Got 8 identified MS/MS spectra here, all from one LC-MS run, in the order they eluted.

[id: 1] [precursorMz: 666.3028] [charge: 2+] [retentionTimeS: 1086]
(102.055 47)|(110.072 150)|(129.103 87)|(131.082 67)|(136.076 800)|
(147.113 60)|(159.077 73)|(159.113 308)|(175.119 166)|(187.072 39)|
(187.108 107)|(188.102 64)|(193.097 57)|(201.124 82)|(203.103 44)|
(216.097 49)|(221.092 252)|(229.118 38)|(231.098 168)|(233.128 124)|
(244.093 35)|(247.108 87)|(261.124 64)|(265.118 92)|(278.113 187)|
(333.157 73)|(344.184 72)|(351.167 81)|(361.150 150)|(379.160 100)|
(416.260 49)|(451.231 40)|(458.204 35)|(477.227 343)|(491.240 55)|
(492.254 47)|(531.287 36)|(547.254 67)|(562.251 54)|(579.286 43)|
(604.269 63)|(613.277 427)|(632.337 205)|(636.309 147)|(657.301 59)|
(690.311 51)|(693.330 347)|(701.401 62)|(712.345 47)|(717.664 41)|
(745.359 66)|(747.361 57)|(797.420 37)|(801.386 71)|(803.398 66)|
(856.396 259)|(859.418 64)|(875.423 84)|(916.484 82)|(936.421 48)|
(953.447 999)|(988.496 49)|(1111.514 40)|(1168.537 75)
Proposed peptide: YGGTPYGGQFER, probability 0.99
Neutral mass: 1330.591 Da
Assigned peaks:
y1 175.12
y3 451.23
y4 579.29
y5 636.31
y6 693.33
y7 856.40
y8 953.45
y8++ 477.23
y10 1111.51
y11 1168.54
b2 221.09
b3 278.11
b4 379.16
y8-NH3 936.42
y10-H2O++ 547.25
b4-H2O 361.15
b5-H2O 458.20
a2 193.10
a4 351.17
p-H2O++ 657.30
internal GT-CO 131.08
internal GT 159.08
internal GGT 216.10
internal PY-CO 233.13
internal PY 261.12
internal GQF 333.16
E immonium 102.06
Y immonium 136.08

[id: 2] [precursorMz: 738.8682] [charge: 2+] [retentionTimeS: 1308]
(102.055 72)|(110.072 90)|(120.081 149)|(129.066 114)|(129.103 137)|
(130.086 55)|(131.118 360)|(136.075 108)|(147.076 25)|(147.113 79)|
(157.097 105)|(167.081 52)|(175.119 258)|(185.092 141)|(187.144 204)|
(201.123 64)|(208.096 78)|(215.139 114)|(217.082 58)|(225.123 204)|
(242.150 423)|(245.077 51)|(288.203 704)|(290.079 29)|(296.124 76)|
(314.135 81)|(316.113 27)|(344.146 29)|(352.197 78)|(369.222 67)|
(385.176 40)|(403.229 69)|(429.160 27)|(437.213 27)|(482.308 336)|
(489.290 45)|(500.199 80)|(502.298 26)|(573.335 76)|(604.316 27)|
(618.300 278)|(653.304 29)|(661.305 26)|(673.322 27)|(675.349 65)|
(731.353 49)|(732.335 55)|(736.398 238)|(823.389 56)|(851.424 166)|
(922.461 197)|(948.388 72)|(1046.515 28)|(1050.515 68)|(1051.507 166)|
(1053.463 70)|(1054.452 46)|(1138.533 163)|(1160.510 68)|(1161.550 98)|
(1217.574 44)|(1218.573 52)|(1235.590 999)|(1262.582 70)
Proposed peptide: IQPSEADYAVDIR, probability 0.99
Neutral mass: 1475.722 Da
Assigned peaks:
y1 175.12
y2 288.20
y3 403.23
y4 502.30
y5 573.34
y6 736.40
y7 851.42
y8 922.46
y9 1051.51
y10 1138.53
y11 1235.59
y11++ 618.30
b2 242.15
y11-H2O 1217.57
y11-NH3 1218.57
y12-H2O++ 673.32
b2-NH3 225.12
internal PS-CO 157.10
internal PS-H2O 167.08
internal PS 185.09
internal SE 217.08
internal PSE-H2O 296.12
internal PSE 314.14
internal EAD 316.11
internal PSEAD 500.20
E immonium 102.06
Y immonium 136.08

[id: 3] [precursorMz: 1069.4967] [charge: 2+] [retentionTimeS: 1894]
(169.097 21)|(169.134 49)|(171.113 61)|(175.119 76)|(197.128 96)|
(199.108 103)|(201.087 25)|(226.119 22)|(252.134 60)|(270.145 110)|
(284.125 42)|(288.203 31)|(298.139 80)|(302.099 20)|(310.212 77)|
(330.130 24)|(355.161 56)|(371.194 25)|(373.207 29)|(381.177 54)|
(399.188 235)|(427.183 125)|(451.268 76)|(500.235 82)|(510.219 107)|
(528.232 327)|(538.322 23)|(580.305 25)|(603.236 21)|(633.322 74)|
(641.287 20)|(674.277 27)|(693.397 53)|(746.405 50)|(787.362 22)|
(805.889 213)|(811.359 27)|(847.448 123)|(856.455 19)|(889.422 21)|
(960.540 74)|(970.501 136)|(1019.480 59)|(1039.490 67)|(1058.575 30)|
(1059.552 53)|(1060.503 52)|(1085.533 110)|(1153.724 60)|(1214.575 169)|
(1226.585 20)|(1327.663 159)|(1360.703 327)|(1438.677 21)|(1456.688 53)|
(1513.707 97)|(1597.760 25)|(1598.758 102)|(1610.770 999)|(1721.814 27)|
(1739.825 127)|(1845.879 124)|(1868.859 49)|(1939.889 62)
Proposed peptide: TPAEEPGELEDNYLEYLR, probability 0.99
Neutral mass: 2136.979 Da
Assigned peaks:
y1 175.12
y2 288.20
y3 451.27
y4 580.31
y5 693.40
y6 856.46
y7 970.50
y8 1085.53
y9 1214.58
y10 1327.66
y11 1456.69
y12 1513.71
y13 1610.77
y13++ 805.89
y14 1739.83
y15 1868.86
y16 1939.89
b2 199.11
b3 270.15
b4 399.19
b5 528.23
b8 811.36
y11-H2O 1438.68
y14-H2O 1721.81
b3-H2O 252.13
b4-H2O 381.18
b5-H2O 510.22
a2 171.11
a4 371.19
a5 500.24
p-H2O++ 1060.50
internal PA 169.10
internal AE 201.09
internal EPG 284.13
internal PAE 298.14
internal AEE 330.13
internal PAEE 427.18

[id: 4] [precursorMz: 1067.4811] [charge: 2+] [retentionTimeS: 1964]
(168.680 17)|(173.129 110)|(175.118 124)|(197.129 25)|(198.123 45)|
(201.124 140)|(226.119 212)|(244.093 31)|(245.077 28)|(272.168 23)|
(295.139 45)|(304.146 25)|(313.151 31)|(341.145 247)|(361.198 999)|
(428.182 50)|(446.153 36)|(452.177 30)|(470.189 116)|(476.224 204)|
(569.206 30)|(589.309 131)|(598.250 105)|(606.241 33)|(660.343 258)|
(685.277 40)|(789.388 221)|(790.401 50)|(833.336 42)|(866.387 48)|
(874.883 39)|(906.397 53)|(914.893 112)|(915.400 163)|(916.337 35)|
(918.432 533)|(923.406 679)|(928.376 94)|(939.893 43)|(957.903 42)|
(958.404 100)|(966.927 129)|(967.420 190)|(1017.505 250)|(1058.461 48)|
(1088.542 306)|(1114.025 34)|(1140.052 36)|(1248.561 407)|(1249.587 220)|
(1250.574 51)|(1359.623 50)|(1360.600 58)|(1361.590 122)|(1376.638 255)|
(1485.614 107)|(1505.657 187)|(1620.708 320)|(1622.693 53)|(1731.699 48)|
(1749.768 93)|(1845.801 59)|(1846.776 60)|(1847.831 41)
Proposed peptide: SLSPQDEQC(cam)AVEEALDWR as its M+1 isotope, probability 0.90
Neutral mass: 2132.948 Da (M+1 peak)
Assigned peaks:
y1 175.12
y2 361.20
y3 476.22
y4 589.31
y5 660.34
y6 789.39
y7 918.43
y8 1017.51
y9 1088.54
y10 1248.56
y11 1376.64
y12 1505.66
y13 1620.71
y14++ 874.88
y15 1845.80
y15++ 923.41
y16++ 966.93
b2 201.12
y11-NH3 1359.62
y14-NH3 1731.70
y15-NH3++ 914.89
y16-H2O++ 957.90
y16-NH3++ 958.40
a2 173.13
p-NH3++ 1058.46
internal PQ-CO 198.12
internal PQ 226.12
internal QD 244.09
internal DE 245.08
internal SPQ-H2O 295.14
internal SPQ 313.15
internal PQD 341.15
internal PQDE 470.19
internal PQDEQ 598.25
y15-NH3++ isotope 915.40
y16++ isotope 967.42

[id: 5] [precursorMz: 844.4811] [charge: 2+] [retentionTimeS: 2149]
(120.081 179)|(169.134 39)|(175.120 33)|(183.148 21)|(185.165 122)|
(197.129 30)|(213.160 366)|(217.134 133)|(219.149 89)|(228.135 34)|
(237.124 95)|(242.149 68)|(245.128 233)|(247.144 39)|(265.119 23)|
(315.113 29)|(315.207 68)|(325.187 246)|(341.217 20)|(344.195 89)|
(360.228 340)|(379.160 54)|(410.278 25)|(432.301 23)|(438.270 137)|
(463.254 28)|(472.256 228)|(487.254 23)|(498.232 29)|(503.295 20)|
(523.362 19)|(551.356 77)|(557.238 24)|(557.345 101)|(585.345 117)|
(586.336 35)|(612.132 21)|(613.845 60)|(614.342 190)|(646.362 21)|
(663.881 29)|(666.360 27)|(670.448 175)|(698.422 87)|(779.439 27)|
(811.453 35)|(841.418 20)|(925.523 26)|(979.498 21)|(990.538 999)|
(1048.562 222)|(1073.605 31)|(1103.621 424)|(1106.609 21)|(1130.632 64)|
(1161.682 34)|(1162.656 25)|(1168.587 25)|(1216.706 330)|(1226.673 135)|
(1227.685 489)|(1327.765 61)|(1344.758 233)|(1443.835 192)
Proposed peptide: FPVQILPNLYLGSAR, probability 0.99
Neutral mass: 1686.948 Da
Assigned peaks:
y1 175.12
y5 503.30
y6 666.36
y7 779.44
y9 990.54
y10 1103.62
y11 1216.71
y12 1344.76
y13 1443.84
b2 245.13
b3 344.20
b4 472.26
b5 585.35
b6 698.42
y9-NH3++ 487.25
y12-H2O++ 663.88
a2 217.13
a5 557.35
internal PV-CO 169.13
internal PV 197.13
internal VQ 228.14
internal QI 242.15
internal PVQ 325.19
internal VQI 341.22
internal PVQI 438.27
internal PVQIL 551.36
F immonium 120.08

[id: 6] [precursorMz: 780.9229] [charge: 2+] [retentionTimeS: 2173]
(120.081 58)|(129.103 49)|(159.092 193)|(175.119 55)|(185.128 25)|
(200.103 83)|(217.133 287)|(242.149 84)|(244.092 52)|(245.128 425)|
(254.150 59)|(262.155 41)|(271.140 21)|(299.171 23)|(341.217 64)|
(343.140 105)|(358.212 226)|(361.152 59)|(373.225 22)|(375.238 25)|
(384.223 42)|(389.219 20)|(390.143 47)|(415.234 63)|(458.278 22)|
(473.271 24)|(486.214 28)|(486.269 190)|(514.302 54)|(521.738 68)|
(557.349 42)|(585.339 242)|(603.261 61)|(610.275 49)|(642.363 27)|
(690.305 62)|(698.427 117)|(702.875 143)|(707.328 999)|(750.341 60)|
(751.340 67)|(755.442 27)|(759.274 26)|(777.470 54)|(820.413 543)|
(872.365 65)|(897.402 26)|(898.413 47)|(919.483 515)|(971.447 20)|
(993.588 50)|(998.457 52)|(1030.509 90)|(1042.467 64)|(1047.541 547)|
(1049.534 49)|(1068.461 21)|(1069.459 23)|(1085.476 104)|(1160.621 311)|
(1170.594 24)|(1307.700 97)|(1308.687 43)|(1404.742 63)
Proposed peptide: GVPFLQVIPC(cam)FQR, probability 0.99
Neutral mass: 1559.831 Da
Assigned peaks:
y1 175.12
y4 610.28
y5 707.33
y6 820.41
y7 919.48
y8 1047.54
y9 1160.62
y10 1307.70
y11 1404.74
y11++ 702.88
b3 254.15
b5 514.30
b6 642.36
y5-NH3 690.31
y8-NH3 1030.51
a2 129.10
internal PF-CO 217.13
internal LQ 242.15
internal PF 245.13
internal LQV 341.22
internal PFL 358.21
internal FLQ 389.22
internal PFLQ 486.27
internal PFLQV 585.34
internal PFLQVI 698.43
F immonium 120.08

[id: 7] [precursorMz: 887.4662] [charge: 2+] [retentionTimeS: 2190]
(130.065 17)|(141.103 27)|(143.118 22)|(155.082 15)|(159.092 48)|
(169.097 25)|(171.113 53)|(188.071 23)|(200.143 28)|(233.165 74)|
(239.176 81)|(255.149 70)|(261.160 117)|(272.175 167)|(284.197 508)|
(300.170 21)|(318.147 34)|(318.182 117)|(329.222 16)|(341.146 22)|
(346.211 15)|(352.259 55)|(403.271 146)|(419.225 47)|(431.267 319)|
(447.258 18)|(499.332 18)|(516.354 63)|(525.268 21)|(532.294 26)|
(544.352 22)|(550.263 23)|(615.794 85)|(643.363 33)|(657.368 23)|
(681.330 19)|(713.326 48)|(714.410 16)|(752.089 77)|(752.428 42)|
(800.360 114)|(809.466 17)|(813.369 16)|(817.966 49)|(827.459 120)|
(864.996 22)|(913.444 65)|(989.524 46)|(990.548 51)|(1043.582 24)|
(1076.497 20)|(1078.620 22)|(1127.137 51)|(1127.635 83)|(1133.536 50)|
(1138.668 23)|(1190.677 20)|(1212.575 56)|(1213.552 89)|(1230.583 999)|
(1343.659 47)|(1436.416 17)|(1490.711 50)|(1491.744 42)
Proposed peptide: GIIFIPGYLSYMNGTK, probability 0.99
Neutral mass: 1772.918 Da
Assigned peaks:
y4 419.23
y5 550.26
y6 713.33
y7 800.36
y8 913.44
y9 1076.50
y10 1133.54
y11 1230.58
y11++ 615.79
y12 1343.66
y13 1490.71
b2 171.11
b3 284.20
b4 431.27
b5 544.35
y11-H2O 1212.58
y11-NH3 1213.55
b10-H2O 1043.58
a2 143.12
a4 403.27
a5 516.35
internal PG 155.08
internal IF-CO 233.17
internal IF 261.16
internal PGY 318.15

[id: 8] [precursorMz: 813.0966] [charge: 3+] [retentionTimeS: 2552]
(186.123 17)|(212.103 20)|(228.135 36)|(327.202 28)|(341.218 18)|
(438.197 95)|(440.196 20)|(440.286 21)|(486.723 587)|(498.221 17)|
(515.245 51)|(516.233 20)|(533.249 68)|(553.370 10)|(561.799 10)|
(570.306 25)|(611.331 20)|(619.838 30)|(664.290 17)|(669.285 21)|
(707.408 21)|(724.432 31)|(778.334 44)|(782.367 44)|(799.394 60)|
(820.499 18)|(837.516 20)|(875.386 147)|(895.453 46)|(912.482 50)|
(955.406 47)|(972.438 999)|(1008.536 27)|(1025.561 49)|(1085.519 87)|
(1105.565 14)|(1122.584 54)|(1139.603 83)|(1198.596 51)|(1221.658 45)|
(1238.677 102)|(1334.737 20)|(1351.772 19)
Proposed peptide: ADTNLGNILLNVLIPPNMPC(cam)TR as its M+1 isotope, probability 0.90
Neutral mass: 2436.268 Da (M+1 peak)
Assigned peaks:
y4 533.25
y5 664.29
y6 778.33
y7 875.39
y7++ 438.20
y8 972.44
y8++ 486.72
y9 1085.52
y10 1198.60
b5 515.25
b8 799.39
b9 912.48
b10 1025.56
b11 1139.60
b12 1238.68
y8-NH3 955.41
b5-NH3 498.22
b7-NH3 669.29
b8-NH3 782.37
b9-NH3 895.45
b10-NH3 1008.54
b11-NH3 1122.58
b13-NH3 1334.74
internal PN 212.10
internal NL 228.14
internal LNV 327.20
internal NIL 341.22
internal PPNM 440.20
internal LLNV 440.29

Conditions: The sample material stems from Homo sapiens. The sample: run type: fraction series; strain: Hep3B; material: cells; health: hepatocellular carcinoma; method: Q Exactive, data-dependent LC-MS/MS; fraction: fraction 22. Fragmentation used: HCD.